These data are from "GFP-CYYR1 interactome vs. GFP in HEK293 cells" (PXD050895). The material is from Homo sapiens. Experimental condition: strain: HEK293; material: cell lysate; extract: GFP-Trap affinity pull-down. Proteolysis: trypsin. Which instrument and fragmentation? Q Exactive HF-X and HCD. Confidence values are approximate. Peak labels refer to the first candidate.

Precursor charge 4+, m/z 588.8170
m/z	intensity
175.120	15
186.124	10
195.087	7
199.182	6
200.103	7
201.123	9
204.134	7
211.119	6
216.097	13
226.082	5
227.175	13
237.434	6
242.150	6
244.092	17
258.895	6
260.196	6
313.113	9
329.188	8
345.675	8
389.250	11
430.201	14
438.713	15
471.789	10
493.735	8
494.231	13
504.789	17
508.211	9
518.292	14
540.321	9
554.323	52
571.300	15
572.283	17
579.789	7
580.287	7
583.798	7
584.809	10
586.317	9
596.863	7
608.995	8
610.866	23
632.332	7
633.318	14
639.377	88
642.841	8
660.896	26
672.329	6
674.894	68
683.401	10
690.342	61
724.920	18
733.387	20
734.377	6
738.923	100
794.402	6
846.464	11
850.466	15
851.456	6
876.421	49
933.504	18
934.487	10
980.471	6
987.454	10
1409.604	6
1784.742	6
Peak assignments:
186.124: y(2)-H2O
200.103: AQ internal
201.123: VT internal
204.134: y(2)
211.119: b(2)-NH3
242.150: LGA internal
345.675: y(7)++
389.250: y(4)
430.201: y(8)-NH3++
438.713: y(8)++
493.735: y(9)-H2O++
494.231: y(9)-NH3++
504.789: b(10)++
518.292: y(5)
554.323: b(11)++
610.866: b(12)++
633.318: y(6)
639.377: b(13)++
672.329: y(7)-H2O
674.894: b(14)++
690.342: y(7)
738.923: b(15)++
876.421: y(8)
987.454: y(9)-NH3
Candidate sequences: {"ARPGGNRVTVVLGAQWGDEGKGK": "almost certain"}
Molecular formula: C101H166N34O31 | Monoisotopic mass: 2351.2458 Da | Intensity explained: 60% | Bond coverage: 11 of 22 | Protein: Adenylosuccinate synthetase isozyme 2 (ADSS2, P30520) | Protein positions: 23-45 | Species: Homo sapiens